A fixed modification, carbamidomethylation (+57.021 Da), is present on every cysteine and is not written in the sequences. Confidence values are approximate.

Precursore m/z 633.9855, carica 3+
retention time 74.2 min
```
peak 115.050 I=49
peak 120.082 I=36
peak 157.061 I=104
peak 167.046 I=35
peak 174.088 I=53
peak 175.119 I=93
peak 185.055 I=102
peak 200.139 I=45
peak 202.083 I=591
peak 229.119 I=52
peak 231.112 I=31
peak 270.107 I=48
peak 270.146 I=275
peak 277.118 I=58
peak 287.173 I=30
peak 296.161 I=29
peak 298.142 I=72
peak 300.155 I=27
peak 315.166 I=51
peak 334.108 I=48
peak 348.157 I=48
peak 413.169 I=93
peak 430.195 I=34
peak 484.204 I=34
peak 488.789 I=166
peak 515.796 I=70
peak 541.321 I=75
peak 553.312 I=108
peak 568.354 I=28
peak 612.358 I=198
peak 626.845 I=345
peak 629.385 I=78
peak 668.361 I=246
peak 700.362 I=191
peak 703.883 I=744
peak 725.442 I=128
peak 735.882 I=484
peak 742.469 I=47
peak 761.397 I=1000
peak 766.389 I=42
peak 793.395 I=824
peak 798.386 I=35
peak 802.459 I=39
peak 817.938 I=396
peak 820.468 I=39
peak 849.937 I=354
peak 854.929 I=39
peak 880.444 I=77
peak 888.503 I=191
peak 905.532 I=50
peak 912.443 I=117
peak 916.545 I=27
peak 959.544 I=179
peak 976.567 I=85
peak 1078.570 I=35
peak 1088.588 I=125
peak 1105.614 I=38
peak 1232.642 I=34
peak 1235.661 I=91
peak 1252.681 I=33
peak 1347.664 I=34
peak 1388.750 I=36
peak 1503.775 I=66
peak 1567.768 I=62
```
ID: SNIDAM[+15.9949]FEAYIANLRR (high, 99%)
Elemental formula: C82H130N24O26S
Monoisotopic mass: 1898.9309 Da
Precursor mass error: +2.0 ppm
Share of listed intensity explained: 85%
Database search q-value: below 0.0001
Precursor neutral mass: 1898.935 Da
Peak labels: {"y13-CH4SO 2+": 761.397, "y13 2+": 793.395, "y12-CH4SO 2+": 703.883, "b2": 202.083, "y12 2+": 735.882, "y14-CH4SO 2+": 817.938, "y14 2+": 849.937, "y10 2+": 626.845, "y11-CH4SO 2+": 668.361, "y5-NH3": 612.358, "y7-NH3": 888.503, "y11 2+": 700.362, "y8-NH3": 959.544, "y8 2+": 488.789, "y6-NH3": 725.442, "y9-NH3": 1088.588, "y9 2+": 553.312, "b2-NH3": 185.055, "y1": 175.119, "b4-NH3": 413.169, "y10-NH3": 1235.661, "y8": 976.567, "y5": 629.385, "y4-NH3": 541.321, "b3-NH3": 298.142, "y13-H2O": 1567.768, "int FE": 277.118, "a2": 174.088, "int ID": 229.119, "b3": 315.166, "y7": 905.532, "int DAM[+15.9949]": 334.108, "int FEA": 348.157, "y6": 742.469, "y9": 1105.614, "immonium F": 120.082, "b4": 430.195, "b5-NH3": 484.204, "y10": 1252.681, "a3": 287.173, "int IDA": 300.155}

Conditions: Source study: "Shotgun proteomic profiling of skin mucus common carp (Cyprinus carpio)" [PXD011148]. Sampled organism(s): Cyprinus carpio. Recorded for this sample: material: skin mucus; treatment: non-exposed control; group: non-exposed control. Enzyme: trypsin. For these measurements the instrument was TripleTOF 5600.